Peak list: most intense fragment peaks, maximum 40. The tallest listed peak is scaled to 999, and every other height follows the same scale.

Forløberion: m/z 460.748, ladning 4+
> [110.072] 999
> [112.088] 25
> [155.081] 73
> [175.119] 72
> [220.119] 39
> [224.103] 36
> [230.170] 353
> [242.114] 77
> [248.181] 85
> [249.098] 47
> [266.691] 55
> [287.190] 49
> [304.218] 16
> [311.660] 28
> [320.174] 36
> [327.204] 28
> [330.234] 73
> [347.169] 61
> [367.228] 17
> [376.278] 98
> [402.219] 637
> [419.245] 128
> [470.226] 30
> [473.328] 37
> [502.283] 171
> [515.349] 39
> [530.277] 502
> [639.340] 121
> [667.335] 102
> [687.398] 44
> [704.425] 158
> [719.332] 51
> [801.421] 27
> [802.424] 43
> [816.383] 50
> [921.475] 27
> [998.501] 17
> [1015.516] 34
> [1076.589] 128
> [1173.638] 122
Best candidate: [+229.1629]-GDQHPGSIDGDRK[+229.1629] (almost certain)
Modifications: a TMT 6/10/11-plex tag on the N-terminus and a TMT 6/10/11-plex tag on K13
Explained intensity: 82%
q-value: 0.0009
Species: Homo sapiens
Neutral mass: 1838.963 Da
Order not fixed by the main ion series: G6-D9, G10-D11
Ions assigned: 110.072 (Imm-H), 112.088 (Imm-R-NH3), 155.081 (internal PG), 224.103 (internal PGS-H2O), 230.170 (cleaved tag), 242.114 (internal PGS), 266.691 (y2++), 287.190 (b1), 376.278 (y1), 402.219 (b2), 470.226 (internal PGSID), 502.283 (a3), 515.349 (y2-NH3), 530.277 (b3), 639.340 (a4), 667.335 (b4), 687.398 (y4-NH3), 704.425 (y4), 802.424 (y5-NH3), 1076.589 (y8), 1173.638 (y9)

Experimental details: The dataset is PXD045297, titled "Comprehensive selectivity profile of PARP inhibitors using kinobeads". The sample originates from Homo sapiens. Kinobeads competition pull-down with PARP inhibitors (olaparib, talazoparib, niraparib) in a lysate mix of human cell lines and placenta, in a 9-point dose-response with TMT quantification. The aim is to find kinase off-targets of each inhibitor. Conditions of this sample: material: lysate mix of HEK293, K-562, HepG2 cells and placenta; method: kinobeads pull-down, TMT labelled. The proteins had been digested by trypsin.